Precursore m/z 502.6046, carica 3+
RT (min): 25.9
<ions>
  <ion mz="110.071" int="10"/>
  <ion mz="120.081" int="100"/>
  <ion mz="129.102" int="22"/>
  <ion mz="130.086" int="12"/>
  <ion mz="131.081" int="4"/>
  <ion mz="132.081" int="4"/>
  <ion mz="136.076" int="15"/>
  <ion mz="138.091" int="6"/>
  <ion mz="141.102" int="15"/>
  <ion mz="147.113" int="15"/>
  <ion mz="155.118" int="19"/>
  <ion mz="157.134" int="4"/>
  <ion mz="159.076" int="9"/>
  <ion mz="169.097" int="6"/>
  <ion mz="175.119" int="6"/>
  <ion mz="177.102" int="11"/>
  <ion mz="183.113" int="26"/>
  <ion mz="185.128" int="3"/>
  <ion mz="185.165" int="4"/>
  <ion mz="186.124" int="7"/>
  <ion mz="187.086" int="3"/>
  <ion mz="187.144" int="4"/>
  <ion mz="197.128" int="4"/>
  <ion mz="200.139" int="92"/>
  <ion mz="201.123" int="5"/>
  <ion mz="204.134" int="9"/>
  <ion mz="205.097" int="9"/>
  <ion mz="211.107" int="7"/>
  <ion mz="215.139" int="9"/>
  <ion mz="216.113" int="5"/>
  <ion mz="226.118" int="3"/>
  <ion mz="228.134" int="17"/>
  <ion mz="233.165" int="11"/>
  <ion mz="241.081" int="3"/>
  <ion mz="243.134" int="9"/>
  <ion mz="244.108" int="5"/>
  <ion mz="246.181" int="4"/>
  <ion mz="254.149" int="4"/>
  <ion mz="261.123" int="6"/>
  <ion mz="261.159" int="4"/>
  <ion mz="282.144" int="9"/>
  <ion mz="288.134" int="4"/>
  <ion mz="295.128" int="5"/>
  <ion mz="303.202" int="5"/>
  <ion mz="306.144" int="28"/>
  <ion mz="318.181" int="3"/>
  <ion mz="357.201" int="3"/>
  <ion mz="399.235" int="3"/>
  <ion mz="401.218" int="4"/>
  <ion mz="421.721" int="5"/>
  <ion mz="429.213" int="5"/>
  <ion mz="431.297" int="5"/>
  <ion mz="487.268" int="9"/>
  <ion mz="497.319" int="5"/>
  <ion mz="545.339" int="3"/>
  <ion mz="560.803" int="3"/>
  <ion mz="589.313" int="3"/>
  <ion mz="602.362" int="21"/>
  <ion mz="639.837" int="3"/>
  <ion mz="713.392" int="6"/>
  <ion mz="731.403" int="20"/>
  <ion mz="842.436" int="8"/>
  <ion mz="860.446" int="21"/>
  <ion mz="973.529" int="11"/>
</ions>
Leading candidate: NLTGFLEEGNK(cam)VK
Chance of being right: 70%
Neutral mass: 1504.792 Da
Fragment ions:
mz,ion
120.081,imm(F)
129.102,y1-18
130.086,y1-17
131.081,int. TG-28
147.113,y1
159.076,int. TG
177.102,int. GF-28
187.144,int. LT-28
197.128,int. LT-18
200.139,a2
205.097,int. GF
211.107,b2-17
215.139,int. LT
228.134,b2
233.165,int. FL-28
243.134,int. LE
246.181,y2
261.159,int. FL
288.134,int. TGF-18
306.144,int. TGF
318.181,int. GFL
357.201,y6-18^2
399.235,int. NK(cam)V
421.721,y7-18^2
431.297,y3
487.268,y8^2
545.339,y4
560.803,y9^2
589.313,y10^2
602.362,y5
639.837,y11^2
713.392,y6-18
731.403,y6
842.436,y7-18
860.446,y7
973.529,y8

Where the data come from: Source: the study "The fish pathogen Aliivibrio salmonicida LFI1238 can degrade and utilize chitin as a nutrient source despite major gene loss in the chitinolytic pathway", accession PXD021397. Organism(s): Aliivibrio salmonicida LFI1238. Experimental condition: strain: LFI1238; medium: minimal medium with 1% beta-chitin as sole carbon source; time: mid-exponential phase. Enzyme used for proteolysis: trypsin. Spectra from Q Exactive, fragmentation method HCD.